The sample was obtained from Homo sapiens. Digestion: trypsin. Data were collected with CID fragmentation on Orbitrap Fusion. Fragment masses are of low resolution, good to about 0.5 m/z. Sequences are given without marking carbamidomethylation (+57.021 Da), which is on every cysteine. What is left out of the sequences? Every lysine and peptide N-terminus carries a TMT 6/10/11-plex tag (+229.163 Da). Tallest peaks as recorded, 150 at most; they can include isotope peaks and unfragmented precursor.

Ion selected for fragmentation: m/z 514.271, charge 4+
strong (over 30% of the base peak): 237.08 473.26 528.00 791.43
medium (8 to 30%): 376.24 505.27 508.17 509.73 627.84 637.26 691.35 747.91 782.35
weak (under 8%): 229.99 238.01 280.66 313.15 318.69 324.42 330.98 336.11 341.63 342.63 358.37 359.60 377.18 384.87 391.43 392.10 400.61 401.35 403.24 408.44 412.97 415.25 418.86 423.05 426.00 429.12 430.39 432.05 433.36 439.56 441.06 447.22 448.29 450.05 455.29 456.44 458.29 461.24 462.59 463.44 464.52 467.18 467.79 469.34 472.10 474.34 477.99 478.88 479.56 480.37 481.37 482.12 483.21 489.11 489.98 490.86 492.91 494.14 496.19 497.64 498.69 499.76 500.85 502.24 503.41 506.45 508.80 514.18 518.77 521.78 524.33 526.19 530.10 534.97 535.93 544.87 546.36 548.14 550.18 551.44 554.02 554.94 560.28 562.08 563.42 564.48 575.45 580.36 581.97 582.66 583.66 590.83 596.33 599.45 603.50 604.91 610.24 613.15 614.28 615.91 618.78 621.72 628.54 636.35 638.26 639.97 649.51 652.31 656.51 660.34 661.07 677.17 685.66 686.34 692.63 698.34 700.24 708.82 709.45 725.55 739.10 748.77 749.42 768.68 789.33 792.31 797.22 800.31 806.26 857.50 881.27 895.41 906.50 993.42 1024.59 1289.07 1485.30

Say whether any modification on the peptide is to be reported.
No, there is none to report.

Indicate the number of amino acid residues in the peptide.
13 residues in total.

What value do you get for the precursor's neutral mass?
2053.055 Da, found by subtracting 1.00728 from the m/z and multiplying the difference by 4.

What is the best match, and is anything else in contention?
MLYYGEEHELSPK (confidence 0.99)

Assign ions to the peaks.
y1 = 376.24, y2 = 473.26, y2(2+) = 237.08, y3 = 560.28, y3(2+) = 280.66, y7(2+) = 534.97, y8(2+) = 599.45, y9(2+) = 627.84, y10(2+) = 709.45, y11(3+) = 528.00, b3 = 637.26, b4 = 800.31, b9(2+) = 691.35, b10(2+) = 747.91, y2-18 = 455.29, precursor-18(4+) = 509.73, y1 M+1 = 377.18, b3 M+1 = 638.26

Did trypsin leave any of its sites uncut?
Count: 0.

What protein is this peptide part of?
Laminin subunit alpha-4 (LAMA4, Q16363), residues 402 to 414.

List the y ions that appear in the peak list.
y1, y2, y3, y7, y8, y9, y10 and y11.